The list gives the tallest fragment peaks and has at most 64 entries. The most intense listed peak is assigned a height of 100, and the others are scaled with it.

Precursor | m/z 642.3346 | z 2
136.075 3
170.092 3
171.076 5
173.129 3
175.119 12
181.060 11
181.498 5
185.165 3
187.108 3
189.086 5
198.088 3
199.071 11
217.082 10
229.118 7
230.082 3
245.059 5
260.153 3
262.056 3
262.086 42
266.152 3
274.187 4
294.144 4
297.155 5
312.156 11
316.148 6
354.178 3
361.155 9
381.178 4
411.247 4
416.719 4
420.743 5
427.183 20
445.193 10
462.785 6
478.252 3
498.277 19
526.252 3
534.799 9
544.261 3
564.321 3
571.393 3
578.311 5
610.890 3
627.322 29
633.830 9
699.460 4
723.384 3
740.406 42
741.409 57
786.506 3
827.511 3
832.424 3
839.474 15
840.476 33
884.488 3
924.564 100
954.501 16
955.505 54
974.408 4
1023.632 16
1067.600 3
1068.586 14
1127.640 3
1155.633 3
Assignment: ESLDVLESHVR, very strong, 99%
Precursor error: +2.3 ppm | Explained intensity: 32% | Bonds covered: 9 of 10 | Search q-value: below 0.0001 | Protein's organism: Toxoplasma gondii | Order not fixed by the main ion series: E1-S2
Ions assigned:
y1	175.119
a2	189.086
b2-H2O	199.071
b2	217.082
y2	274.187
b3-H2O	312.156
int SLD	316.148
y3	411.247
b4-H2O	427.183
b4	445.193
y4	498.277
b5-H2O	526.252
b5	544.261
y5	627.322
y6-NH3	723.384
y6	740.406
y7	839.474
y8	954.501

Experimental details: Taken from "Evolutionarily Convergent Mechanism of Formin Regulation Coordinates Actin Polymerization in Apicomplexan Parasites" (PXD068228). The sample was sourced from Toxoplasma gondii ME49. Enzyme used for proteolysis: trypsin. Mass spectrometer used: Orbitrap Eclipse.